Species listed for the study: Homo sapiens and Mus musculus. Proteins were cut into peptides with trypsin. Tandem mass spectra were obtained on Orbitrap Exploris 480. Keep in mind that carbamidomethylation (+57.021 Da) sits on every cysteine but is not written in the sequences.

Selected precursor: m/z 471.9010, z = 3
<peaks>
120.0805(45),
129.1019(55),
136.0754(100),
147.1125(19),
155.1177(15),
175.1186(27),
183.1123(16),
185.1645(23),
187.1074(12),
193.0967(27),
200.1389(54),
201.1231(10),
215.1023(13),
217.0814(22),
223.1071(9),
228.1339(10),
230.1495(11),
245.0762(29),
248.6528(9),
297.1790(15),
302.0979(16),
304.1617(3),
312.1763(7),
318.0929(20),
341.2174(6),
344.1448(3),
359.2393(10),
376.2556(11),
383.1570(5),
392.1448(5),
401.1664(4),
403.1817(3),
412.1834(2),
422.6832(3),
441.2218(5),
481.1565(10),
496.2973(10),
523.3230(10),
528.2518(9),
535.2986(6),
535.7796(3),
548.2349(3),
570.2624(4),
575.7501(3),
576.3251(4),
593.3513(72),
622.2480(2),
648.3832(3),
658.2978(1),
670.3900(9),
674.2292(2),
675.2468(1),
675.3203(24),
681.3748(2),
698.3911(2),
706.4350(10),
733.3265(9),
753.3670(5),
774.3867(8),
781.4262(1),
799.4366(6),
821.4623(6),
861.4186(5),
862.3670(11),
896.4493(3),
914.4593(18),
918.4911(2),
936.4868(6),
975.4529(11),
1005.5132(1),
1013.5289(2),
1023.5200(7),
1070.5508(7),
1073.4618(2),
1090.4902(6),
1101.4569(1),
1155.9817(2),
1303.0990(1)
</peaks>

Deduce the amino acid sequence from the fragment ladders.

The precursor at m/z 471.9010 with charge 3+ has a neutral mass of 1412.681 Da.

Reading from the C-terminal end, the y series starts at water plus a proton (19.018):
y1 147.1125: +128.0947 = K
y3 376.2556: +229.1431 = a gap that fits K + T (order open)
y4 523.3230: +147.0674 = F
y5 670.3900: +147.0670 = F
y6 799.4366: +129.0466 = E
y7 914.4593: +115.0227 = D
y8 1013.5289: +99.0696 = V
y9 1070.5508: +57.0219 = G
Final y -> MH+: 343.14 = an unassigned stretch

b ions: N-terminus first, starting mass one proton (1.007):
b2 215.1023: +214.0950 = a gap that fits D + V (order open)
b3 344.1448: +129.0425 = E
b4 401.1664: +57.0216 = G

What the steps support is [214.0950 Da]EGVDEFF[229.1431 Da]K; they leave the rest open.

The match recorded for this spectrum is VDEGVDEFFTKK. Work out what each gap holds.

214.0950 = VD (calculated 214.095)
229.1431 = TK (calculated 229.143)
Peptide mass: 1412.682 Da (calculated).

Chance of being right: 0.99
Fragment assignments: y1-18 at 129.1019; imm F at 120.0805; y1 at 147.1125; y7 at 914.4593; b2 at 215.1023; a2 at 187.1074; y3 at 376.2556; y4 at 523.3230; y5 at 670.3900; y9 at 1070.5508; y6 at 799.4366; b4-18 at 383.1570; b4 at 401.1664; b3 at 344.1448; y7-18 at 896.4493; y9^2+ at 535.7796; y8 at 1013.5289; y6-18 at 781.4262
Probably mixed in: NLYSDDIPHALR [z=3] - y1 at 175.1186; b2 at 228.1339; y3 at 359.2393; y4 at 496.2973; y5 at 593.3513; y6 at 706.4350; y7 at 821.4623; y8 at 936.4868; y9 at 1023.5200